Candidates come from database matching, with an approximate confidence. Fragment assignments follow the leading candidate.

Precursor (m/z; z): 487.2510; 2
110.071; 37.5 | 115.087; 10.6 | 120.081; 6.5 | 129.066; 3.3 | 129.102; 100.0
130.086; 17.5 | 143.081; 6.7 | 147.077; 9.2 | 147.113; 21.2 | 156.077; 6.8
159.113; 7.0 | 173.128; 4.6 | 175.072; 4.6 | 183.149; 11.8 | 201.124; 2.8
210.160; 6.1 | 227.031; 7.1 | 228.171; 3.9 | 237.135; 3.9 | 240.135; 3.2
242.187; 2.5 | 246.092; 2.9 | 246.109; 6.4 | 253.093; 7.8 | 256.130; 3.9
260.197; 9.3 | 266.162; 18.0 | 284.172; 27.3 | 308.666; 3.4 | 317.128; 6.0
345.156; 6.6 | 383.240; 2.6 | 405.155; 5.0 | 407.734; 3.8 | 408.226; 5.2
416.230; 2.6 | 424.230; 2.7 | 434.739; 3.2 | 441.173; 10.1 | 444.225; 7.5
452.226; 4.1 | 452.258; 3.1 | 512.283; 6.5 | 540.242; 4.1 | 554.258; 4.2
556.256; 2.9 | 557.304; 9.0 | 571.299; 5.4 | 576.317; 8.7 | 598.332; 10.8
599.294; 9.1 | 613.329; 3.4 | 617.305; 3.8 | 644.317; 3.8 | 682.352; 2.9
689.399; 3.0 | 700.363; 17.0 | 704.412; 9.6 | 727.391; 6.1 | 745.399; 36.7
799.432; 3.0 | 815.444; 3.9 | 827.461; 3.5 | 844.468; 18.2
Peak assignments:
  147.113 y1
  260.197 y2
  512.283 y4
  613.329 y5
  700.363 y6
  799.432 y7
  175.072 b2
  129.102 y1-H2O
  130.086 y1-NH3
  242.187 y2-H2O
  682.352 y6-H2O
  256.130 b3-H2O
  147.077 a2
  441.173 int(STHD)
  110.071 Imm-H
Potential peptides:
1. SSVSTHDLK 0.99
Modifications: none | Molecular formula: C40H68N12O16 | Monoisotopic mass: 972.4876 Da | Precursor mass error: -0.2 ppm | Taxon: Homo sapiens | Order not fixed by the main ion series: H6-D7
Likely interfering peptide: KVFGGTVHK (2+), giving b2 228.171, y2 284.172, y3 383.240, y6 598.332, b7 689.399, y7 745.399, y8 844.468

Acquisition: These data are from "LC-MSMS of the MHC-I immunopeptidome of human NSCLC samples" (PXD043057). Origin (species): Homo sapiens. Sample details: material: lung tumor tissue; clinical group: non-small cell lung carcinoma; extract: MHC class I immunoprecipitation (W6/32), eluted peptides. Data were acquired on peptides that had not been treated with a protease. Source instrument: orbitrap.